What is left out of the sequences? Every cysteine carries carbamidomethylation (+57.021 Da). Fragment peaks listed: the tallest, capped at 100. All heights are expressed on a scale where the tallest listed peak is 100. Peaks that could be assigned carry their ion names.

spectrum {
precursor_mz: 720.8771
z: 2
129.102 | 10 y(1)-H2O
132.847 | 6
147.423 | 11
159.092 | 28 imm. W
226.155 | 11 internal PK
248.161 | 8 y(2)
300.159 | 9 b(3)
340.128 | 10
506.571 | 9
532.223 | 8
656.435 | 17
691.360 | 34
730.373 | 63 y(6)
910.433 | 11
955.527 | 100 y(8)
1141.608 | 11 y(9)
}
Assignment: GEIWPKPQQETK
Probability correct: 90%
Intensity explained: 69%; Bonds covered: 4 of 11; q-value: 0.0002; Taxon: Trichoplusia ni; Observed mass: 1439.740 Da

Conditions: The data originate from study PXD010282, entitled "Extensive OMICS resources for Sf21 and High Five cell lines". The study covers Spodoptera frugiperda and Trichoplusia ni. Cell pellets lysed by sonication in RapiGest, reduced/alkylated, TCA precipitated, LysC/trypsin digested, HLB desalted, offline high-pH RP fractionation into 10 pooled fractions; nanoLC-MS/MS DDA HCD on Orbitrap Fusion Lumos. Sample details: strain: High Five; material: cells; extract: tryptic peptides, high pH reversed-phase prefractionated; method: MaxQuant Andromeda peak list, HCD FTMS. Protein cleavage by trypsin. Fragment peaks have been charge-reduced to 1+ wherever their charge could be determined.